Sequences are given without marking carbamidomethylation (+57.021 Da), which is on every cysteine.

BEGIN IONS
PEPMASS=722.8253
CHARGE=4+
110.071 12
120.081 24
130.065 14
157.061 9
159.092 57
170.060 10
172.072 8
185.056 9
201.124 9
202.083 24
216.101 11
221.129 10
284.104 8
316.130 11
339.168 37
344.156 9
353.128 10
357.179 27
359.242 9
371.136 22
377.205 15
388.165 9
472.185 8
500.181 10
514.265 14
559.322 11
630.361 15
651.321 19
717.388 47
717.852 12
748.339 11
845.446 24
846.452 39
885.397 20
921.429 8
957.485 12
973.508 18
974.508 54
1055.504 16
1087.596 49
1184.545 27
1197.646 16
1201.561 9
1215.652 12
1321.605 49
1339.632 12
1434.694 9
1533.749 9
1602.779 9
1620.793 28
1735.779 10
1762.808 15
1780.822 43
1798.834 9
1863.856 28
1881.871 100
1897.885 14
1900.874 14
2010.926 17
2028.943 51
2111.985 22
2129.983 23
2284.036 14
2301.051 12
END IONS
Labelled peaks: -
Suggested sequence: unidentified
Observed mass: 2887.272 Da

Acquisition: In terms of species, the sample is from Homo sapiens. The sample: strain: HEK293T; material: cells; treatment: insulin; dose: 100 nM; time: 30 min; extract: anti-FLAG immunoprecipitation. Enzyme: trypsin. Spectrometer: Orbitrap Fusion Lumos. Where isotope peaks gave a fragment's charge, it was converted to its singly charged m/z.